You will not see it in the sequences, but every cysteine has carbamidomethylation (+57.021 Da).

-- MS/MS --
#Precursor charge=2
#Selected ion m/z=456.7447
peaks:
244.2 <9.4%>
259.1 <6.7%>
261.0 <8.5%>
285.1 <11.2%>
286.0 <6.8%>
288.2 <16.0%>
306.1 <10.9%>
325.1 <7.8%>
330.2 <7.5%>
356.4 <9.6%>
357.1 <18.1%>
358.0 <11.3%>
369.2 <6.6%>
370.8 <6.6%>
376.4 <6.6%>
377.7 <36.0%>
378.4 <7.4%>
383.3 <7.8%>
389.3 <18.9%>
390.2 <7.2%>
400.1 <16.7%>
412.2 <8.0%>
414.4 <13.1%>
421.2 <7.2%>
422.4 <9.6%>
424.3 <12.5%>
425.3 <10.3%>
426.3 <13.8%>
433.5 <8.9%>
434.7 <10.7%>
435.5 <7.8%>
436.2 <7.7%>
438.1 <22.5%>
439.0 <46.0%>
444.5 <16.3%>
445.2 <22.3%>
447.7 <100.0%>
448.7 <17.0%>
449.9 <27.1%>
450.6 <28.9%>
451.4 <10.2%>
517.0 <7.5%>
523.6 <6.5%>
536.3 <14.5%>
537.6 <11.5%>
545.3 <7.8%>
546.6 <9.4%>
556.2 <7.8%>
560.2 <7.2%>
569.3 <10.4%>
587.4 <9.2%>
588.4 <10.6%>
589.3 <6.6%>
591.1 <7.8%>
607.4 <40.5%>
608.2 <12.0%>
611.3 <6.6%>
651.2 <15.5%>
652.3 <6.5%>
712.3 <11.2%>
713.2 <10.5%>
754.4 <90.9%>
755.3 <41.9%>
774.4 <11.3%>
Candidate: SAFYSIPK
Assignment confidence: confident, 99%
Also possible: none close
Molecular formula: C44H65N9O12; Theoretical neutral mass: 911.4753 Da; Order not shown by the fragments: S1-A2, Y4-S5, P7-K8
Identified fragments:
447.7 precursor-H2O++
754.4 y(6)
755.3 y(6) isotope
607.4 y(5)
377.7 y(6)++
357.1 y(3)
288.2 b(3)-H2O
651.2 b(6)-H2O
426.3 y(4)-H2O
608.2 y(5) isotope
306.1 b(3)
244.2 y(2)
556.2 b(5)
652.3 b(6)-H2O isotope

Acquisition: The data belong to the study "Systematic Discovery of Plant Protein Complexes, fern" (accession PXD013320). This sample is of Ceratopteris richardii origin. Recorded for this sample: run type: fraction series; material: frond extract; extract: native extract, size exclusion chromatography. The digest was prepared with trypsin. The mass spectrometer was Orbitrap Fusion. Fragment m/z values are accurate only to about 0.5.